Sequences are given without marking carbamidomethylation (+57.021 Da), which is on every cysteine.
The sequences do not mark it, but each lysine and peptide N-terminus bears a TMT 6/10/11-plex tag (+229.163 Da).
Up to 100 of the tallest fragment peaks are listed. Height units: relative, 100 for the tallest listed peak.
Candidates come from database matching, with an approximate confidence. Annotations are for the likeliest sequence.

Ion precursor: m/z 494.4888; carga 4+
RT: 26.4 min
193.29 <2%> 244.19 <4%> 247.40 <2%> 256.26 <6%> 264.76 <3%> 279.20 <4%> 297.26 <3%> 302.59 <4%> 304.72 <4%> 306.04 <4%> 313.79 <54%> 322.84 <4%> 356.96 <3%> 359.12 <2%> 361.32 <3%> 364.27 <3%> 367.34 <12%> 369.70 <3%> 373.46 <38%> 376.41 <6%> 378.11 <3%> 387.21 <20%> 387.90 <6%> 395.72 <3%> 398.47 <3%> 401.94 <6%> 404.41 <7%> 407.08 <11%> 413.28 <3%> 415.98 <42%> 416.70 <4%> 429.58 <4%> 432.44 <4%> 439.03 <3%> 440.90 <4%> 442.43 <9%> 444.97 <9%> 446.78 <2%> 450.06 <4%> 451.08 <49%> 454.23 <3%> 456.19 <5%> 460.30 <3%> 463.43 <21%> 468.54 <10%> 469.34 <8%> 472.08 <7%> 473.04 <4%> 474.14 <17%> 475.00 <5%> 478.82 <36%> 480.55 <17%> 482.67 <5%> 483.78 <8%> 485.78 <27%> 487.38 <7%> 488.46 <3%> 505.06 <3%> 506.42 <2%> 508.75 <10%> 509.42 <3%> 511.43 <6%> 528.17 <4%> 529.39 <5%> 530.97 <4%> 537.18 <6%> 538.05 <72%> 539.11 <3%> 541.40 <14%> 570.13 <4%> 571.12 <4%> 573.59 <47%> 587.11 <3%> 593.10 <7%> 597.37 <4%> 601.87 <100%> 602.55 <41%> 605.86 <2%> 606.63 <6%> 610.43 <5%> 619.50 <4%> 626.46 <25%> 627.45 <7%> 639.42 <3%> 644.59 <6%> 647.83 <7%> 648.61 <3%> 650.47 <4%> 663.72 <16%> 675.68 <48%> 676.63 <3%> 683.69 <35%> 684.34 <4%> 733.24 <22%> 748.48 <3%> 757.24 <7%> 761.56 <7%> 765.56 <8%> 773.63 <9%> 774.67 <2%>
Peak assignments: 376.41 = y1; 463.43 = y2; 538.05 = y8(2+); 573.59 = y9(2+); 601.87 = y10(2+); 675.68 = y11(2+); 733.24 = y12(2+); 367.34 = b1; 511.43 = b3; 626.46 = b4; 313.79 = b4(2+); 773.63 = b5; 387.21 = b5(2+); 415.98 = b6(2+); 683.69 = b12(2+); 442.43 = b7-H2O(2+); 627.45 = b4 M+1; 774.67 = b5 M+1
Peptide call: HSGDFGADAQGAM(+15.99)SK with a sodium ion in place of a proton (+21.982 Da); the site is not settled - high, 90%
Protein: Myoglobin (Mb, P04247); Protein positions: 120-134; Taxon: Mus musculus; Precursor neutral mass: 1973.926 Da

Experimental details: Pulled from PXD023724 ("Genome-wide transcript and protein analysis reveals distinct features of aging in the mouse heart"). Sample organism: Mus musculus. The sample: strain: Diversity Outbred; material: heart; mixed in run: 10 mice of ages 6, 12 and 18 months, both sexes. For digestion, trypsin was used. Spectra from Orbitrap Fusion, fragmentation method CID. Fragment tolerance: 0.5 m/z.